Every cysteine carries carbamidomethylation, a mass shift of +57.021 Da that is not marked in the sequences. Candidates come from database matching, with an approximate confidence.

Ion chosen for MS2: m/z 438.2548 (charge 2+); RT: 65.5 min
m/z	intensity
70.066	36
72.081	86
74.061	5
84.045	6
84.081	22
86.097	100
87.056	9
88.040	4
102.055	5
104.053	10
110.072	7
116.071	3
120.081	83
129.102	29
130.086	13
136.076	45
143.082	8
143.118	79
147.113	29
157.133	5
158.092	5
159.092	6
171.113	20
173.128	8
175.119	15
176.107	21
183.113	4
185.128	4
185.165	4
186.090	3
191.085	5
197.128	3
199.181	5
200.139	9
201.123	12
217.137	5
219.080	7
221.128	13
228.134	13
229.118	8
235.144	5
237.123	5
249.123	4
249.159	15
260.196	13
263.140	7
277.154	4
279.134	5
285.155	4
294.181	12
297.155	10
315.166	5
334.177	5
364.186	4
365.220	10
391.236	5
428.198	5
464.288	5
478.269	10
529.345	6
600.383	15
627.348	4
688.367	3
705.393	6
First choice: GLGGISMLK
Estimated confidence: almost certain, 99%
Other contenders: -
Error: +0.5 ppm
Intensity explained: 40%
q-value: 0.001
Order not fixed by the main ion series: G1-L2
Ions assigned: {"Imm-K-NH3": 84.081, "Imm-L/I": 86.097, "Imm-M": 104.053, "y1-H2O": 129.102, "y1-NH3": 130.086, "a2": 143.118, "y1": 147.113, "b2": 171.113, "a3": 200.139, "b3": 228.134, "y2": 260.196, "b4": 285.155, "internal-GGIS": 315.166, "y3": 391.236, "y4": 478.269, "y7-NH3": 688.367, "y7": 705.393}

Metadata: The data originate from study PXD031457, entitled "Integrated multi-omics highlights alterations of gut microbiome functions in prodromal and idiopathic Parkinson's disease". Conditions of this sample: organism: human gut metagenome; material: feces. Digestion protease: trypsin. Tandem mass spectra were obtained on Q Exactive HF.